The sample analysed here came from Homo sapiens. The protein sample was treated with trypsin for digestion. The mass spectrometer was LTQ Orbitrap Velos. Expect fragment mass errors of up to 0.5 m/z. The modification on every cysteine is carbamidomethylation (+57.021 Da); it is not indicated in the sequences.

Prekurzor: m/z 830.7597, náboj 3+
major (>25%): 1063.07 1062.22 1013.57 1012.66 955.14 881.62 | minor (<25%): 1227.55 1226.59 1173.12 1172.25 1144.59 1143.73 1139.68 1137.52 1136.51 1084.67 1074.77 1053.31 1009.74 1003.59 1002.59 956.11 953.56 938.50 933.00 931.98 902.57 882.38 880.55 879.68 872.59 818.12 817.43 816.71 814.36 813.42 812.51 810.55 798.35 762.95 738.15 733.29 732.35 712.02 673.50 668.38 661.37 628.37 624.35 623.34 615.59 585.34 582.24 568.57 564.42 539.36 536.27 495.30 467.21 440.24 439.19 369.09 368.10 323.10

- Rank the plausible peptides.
  FGYVDFESAEDLEK(+8.01)ALELTGLK(+8.01), probability 99%

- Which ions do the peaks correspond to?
  1012.66 y18^2, 1062.22 y19^2, 955.14 y17^2, 881.62 y16^2, 1143.73 y20^2, 1172.25 y21^2, 817.43 y15^2, 762.95 y20^3, 368.10 b3, 582.24 b5, 738.15 y13^2, 673.50 y12^2, 668.38 y6, 467.21 b4, 539.36 y5, 369.09 b3 M+1

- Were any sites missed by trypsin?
  The peptide contains none.

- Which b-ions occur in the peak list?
  b3, b4 and b5.

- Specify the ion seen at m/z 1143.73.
  Ion: y20^2. m/z: 1143.73. Corresponds to the last 20 residues (YVDFESAEDLEKALELTGLK), charge 2+.